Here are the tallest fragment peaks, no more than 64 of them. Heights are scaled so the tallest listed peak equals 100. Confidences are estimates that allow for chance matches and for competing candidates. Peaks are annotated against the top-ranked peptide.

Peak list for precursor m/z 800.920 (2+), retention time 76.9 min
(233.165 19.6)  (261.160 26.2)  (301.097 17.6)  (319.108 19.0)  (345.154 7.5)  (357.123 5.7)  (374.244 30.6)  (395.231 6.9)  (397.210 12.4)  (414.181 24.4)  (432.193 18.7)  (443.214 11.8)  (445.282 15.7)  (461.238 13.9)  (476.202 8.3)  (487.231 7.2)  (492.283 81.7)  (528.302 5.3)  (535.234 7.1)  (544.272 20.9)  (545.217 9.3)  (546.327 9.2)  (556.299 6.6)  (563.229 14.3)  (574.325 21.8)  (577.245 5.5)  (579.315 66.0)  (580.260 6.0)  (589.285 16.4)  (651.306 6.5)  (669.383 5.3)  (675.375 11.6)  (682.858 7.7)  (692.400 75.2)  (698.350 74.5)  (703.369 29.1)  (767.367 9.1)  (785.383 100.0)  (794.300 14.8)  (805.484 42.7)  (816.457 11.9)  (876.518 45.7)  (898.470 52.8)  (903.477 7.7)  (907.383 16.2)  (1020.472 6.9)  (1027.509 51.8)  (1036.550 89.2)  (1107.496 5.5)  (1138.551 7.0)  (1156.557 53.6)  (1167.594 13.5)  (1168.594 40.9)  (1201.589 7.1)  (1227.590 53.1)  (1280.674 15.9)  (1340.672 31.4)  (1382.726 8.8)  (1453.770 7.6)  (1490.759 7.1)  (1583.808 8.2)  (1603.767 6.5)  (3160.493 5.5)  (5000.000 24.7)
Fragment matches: 233.165 = a_2 | 261.160 = b_2 | 374.244 = b_3 | 397.210 = y_3 | 443.214 = int(LAEE) | 445.282 = b_4 | 544.272 = y_4 | 546.327 = a_5 | 574.325 = b_5 | 675.375 = a_6 | 698.350 = y_6 | 703.369 = b_6 | 767.367 = y_7-18 | 785.383 = y_7 | 816.457 = b_7 | 898.470 = y_8 | 903.477 = b_8 | 1027.509 = y_9 | 1138.551 = y_10-18 | 1156.557 = y_10 | 1227.590 = y_11 | 1340.672 = y_12 | 1453.770 = y_13
Top hit: FLLAEEISPGFYSK
Est. probability: 99%
Runners-up: none close
Elemental formula: C77H113N15O22
Monoisotopic mass: 1599.8185 Da
Intensity explained: 46%
Backbone bonds with an ion: 10 of 13
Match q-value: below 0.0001
Observed mass: 1599.825 Da
Further peaks fit a co-eluting peptide: GC[Carbamidomethyl]TLMC[Carbamidomethyl]AILSPTFK (2+), giving 319.108 = b_3 | 395.231 = y_3 | 432.193 = b_4 | 492.283 = y_4 | 563.229 = b_5 | 579.315 = y_5 | 692.400 = y_6 | 794.300 = b_7 | 805.484 = y_7 | 876.518 = y_8 | 907.383 = b_8 | 1020.472 = b_9 | 1036.550 = y_9 | 1107.496 = b_10 | 1167.594 = y_10 | 1280.674 = y_11

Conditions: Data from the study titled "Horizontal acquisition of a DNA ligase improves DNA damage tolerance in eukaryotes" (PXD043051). The sample is from Adineta vaga. Sample conditions: material: whole animal soluble protein extract. The proteins had been digested by trypsin. Source instrument: timsTOF Pro.